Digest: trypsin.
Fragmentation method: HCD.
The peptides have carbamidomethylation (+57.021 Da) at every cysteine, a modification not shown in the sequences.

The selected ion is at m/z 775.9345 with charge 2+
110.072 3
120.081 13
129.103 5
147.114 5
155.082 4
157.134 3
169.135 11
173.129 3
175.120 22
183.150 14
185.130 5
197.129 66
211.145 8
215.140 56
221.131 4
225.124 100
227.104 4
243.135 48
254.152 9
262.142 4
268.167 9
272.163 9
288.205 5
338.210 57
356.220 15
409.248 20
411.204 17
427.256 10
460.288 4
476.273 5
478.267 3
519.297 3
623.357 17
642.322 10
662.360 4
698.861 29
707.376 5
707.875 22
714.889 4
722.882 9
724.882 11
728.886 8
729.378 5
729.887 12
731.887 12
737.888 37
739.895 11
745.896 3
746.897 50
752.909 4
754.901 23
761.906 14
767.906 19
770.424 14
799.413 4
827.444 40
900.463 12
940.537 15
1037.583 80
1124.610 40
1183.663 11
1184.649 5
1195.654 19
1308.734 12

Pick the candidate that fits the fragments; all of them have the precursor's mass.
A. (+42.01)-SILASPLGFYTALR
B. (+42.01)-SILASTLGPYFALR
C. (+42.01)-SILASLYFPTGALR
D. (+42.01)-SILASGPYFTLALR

(+42.01)-SILASPLGFYTALR, listed as A. b and y ions matched: 15 for A, 10 for B, 10 for C and 10 for D.

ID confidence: high, 99%
Peak annotations:
- 175.120: y(1)
- 288.205: y(2)
- 460.288: y(4)
- 623.357: y(5)
- 770.424: y(6)
- 827.444: y(7)
- 940.537: y(8)
- 1037.583: y(9)
- 519.297: y(9) 2+
- 1124.610: y(10)
- 1195.654: y(11)
- 1308.734: y(12)
- 243.135: b(2)
- 356.220: b(3)
- 427.256: b(4)
- 225.124: b(2)-H2O
- 338.210: b(3)-H2O
- 409.248: b(4)-H2O
- 215.140: a(2)
- 157.134: int. LA-CO
- 183.150: int. PL-CO
- 185.130: int. LA
- 211.145: int. PL
- 254.152: int. LAS-H2O
- 268.167: int. PLG
- 272.163: int. LAS
- 120.081: imm F